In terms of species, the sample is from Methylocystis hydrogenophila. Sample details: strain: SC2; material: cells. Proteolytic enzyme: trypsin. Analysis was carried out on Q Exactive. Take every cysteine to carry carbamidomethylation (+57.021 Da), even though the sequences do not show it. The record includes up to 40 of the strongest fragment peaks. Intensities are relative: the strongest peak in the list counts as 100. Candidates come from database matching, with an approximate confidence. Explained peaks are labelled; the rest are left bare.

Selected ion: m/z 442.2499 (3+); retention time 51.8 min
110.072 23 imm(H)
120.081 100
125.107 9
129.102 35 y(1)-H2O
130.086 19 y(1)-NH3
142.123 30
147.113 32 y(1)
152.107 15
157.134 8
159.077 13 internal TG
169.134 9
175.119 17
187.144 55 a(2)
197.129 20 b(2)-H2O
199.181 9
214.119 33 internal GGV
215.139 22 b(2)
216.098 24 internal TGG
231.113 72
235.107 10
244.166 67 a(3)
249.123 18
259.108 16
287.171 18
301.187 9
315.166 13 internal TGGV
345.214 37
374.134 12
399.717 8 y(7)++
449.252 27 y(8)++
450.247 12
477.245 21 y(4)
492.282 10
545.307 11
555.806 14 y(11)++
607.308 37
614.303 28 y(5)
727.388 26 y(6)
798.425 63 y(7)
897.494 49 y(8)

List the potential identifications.
LTGGVVAIHSGWK
ID confidence: almost certain
Also possible: nothing close

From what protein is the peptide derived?
Ubiquinone/menaquinone biosynthesis C-methyltransferase UbiE (ubiE, A0A9W6GRI6, Methylocystis echinoides), residues 243 to 255 (shared; other genes: 1).

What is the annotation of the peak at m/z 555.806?
The ion y(11)++ gives the peak at m/z 555.806; it corresponds to the last 11 residues (GGVVAIHSGWK), charge 2+.

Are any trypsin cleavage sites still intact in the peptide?
Missed cleavages: none.